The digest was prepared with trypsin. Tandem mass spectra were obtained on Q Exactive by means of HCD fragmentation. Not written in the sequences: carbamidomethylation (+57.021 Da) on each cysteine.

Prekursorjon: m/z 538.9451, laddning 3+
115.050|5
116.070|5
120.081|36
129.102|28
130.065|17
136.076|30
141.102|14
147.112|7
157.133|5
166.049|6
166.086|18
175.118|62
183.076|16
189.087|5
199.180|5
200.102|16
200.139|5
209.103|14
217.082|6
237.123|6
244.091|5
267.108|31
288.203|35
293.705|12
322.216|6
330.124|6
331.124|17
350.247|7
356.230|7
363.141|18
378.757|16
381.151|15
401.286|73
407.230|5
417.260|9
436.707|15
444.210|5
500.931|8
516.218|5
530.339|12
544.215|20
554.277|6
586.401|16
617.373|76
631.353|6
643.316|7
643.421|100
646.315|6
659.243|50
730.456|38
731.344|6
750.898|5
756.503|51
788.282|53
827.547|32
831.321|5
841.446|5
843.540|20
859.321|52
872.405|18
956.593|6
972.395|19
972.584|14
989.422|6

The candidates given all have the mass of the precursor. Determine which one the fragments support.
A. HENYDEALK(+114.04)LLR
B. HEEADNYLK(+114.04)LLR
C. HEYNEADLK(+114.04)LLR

The answer is A.

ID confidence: 99%
Labelled peaks:
m/z 136.076: Y immonium
m/z 175.118: y1
m/z 244.091: int(EN)
m/z 267.108: b2
m/z 288.203: y2
m/z 322.216: y4^2
m/z 330.124: b5^2
m/z 356.230: int(LK(+114.04))
m/z 363.141: b3-18
m/z 378.757: y5^2
m/z 381.151: b3
m/z 401.286: y3
m/z 516.218: a4
m/z 544.215: b4
m/z 643.421: y4
m/z 659.243: b5
m/z 756.503: y5
m/z 788.282: b6
m/z 827.547: y6
m/z 831.321: a7
m/z 859.321: b7
m/z 956.593: y7
m/z 972.395: b8